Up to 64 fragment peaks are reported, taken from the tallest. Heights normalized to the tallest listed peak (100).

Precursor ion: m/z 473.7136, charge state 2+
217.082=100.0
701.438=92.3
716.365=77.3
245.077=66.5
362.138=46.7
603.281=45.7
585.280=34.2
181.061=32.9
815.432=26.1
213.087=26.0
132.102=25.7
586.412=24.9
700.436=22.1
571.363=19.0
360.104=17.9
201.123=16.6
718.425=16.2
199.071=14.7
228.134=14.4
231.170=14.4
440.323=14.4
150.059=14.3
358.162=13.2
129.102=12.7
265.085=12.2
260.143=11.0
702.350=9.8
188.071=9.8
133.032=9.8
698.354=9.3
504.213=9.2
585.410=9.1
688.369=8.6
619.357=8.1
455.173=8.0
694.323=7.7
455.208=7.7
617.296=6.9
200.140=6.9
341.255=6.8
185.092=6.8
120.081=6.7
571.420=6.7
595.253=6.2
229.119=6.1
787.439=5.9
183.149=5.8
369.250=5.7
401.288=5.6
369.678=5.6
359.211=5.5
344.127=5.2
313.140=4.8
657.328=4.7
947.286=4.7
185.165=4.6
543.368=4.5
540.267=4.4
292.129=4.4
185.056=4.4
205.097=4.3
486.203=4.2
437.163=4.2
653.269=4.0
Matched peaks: 150.06 is y1 +M, 265.09 is y2 +D, 362.14 is y3 +P, 702.35 is y6 +INL, 245.08 is b2 +DE, 358.16 is b3 +I, 344.13 is y3-H2O, 455.17 is b4-NH3, 217.08 is a2
Best candidate: DEINLPDM
P(correct): 99%
Chemical formula: C39H63N9O16S
Calculated monoisotopic mass: 945.4113 Da
Matched intensity: 26%
Measured neutral mass: 945.413 Da
Order not fixed by the main ion series: D1-E2, N4-L5
Apparently also in the isolation window: DEMKVLVL, 2+, precursor 473.77. Ions: 132.10 is y1, 231.17 is y2, 504.21 is b4, 571.42 is y5, 603.28 is b5, 716.37 is b6, 815.43 is b7

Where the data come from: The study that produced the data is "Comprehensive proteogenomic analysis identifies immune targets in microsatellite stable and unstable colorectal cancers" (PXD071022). The sample was sourced from Homo sapiens. Recorded for this sample: material: primary tumor tissue (large intestine); clinical group: colorectal adenocarcinoma; extract: HLA class I peptides (W6/32 immunoprecipitation). The experiment did not involve protease digestion of the sample. The instrument used was Orbitrap Ascend.